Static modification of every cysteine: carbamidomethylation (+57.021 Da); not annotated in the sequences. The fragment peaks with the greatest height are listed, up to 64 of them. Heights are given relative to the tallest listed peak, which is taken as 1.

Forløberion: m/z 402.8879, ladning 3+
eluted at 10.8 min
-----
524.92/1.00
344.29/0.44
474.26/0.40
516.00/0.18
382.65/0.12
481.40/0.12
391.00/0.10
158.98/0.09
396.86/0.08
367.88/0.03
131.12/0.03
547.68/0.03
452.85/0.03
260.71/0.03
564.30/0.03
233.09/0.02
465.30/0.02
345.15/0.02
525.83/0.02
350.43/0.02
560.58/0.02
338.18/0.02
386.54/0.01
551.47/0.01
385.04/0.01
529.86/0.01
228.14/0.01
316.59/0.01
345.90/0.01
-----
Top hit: SASGSSTVGKLGR
Confidence in the match: 99%
Runners-up: none close
PTMs: none; Monoisotopic mass: 1205.6364 Da; Error: +4.5 ppm; Source protein: Uncharacterized protein YoxC (C8U37_109118, A0A2T5IKK5); Observed mass: 1205.642 Da
Ion assignments:
-----
524.92/1.00 = y11++
344.29/0.44 = unassigned
474.26/0.40 = unassigned
516.00/0.18 = y11-H2O++
382.65/0.12 = unassigned
481.40/0.12 = y10++
391.00/0.10 = unassigned
158.98/0.09 = b2+
396.86/0.08 = p-H2O+++
367.88/0.03 = unassigned
131.12/0.03 = a2+
547.68/0.03 = unassigned
452.85/0.03 = y9++
260.71/0.03 = unassigned
564.30/0.03 = unassigned
233.09/0.02 = unassigned
465.30/0.02 = unassigned
345.15/0.02 = unassigned
525.83/0.02 = unassigned
350.43/0.02 = unassigned
560.58/0.02 = unassigned
338.18/0.02 = unassigned
386.54/0.01 = unassigned
551.47/0.01 = unassigned
385.04/0.01 = unassigned
529.86/0.01 = unassigned
228.14/0.01 = unassigned
316.59/0.01 = unassigned
345.90/0.01 = unassigned
-----

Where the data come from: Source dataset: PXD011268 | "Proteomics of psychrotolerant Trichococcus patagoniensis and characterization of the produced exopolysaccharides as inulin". The sample comes from Trichococcus patagoniensis. Sample details: strain: DSM 18806T; material: cells; treatment: growth at 0 °C; extract: French press lysate, in-gel tryptic digest; fraction: gel slice d. Protease for the digest: trypsin. Fragment spectra were generated by CID and measured on LTQ Orbitrap. The fragment scans are low resolution (about ±0.5 m/z).